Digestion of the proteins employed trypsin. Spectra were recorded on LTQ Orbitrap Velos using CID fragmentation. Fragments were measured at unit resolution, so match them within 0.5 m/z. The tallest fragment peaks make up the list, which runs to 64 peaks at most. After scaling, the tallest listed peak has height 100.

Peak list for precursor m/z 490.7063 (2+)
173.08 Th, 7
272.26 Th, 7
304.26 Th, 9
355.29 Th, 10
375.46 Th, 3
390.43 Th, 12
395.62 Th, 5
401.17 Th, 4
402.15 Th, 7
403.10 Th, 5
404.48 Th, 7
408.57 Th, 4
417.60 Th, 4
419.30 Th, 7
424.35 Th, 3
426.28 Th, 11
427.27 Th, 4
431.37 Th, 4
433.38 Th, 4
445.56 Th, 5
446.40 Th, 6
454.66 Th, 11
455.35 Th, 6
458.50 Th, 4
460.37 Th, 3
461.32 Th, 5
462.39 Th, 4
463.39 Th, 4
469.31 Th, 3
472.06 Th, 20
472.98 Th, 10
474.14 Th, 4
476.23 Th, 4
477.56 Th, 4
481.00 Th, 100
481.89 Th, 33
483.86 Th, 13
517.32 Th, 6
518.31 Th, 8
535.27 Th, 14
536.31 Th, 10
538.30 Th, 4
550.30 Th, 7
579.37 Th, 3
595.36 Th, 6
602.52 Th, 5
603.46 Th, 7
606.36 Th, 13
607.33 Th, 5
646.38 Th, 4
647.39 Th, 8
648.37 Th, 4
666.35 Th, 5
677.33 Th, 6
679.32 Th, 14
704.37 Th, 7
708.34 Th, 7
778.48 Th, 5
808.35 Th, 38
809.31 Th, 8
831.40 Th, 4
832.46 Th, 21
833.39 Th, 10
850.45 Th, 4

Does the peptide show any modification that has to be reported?
No modification to report.

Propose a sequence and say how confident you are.
TAEEMDER (prob. 98%)

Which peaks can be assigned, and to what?
b2 (173.08), y2 (304.26), y3 (419.30), y4 (550.30), b6 (677.33), y5 (679.32), y6 (808.35), y6 iso1 (809.31)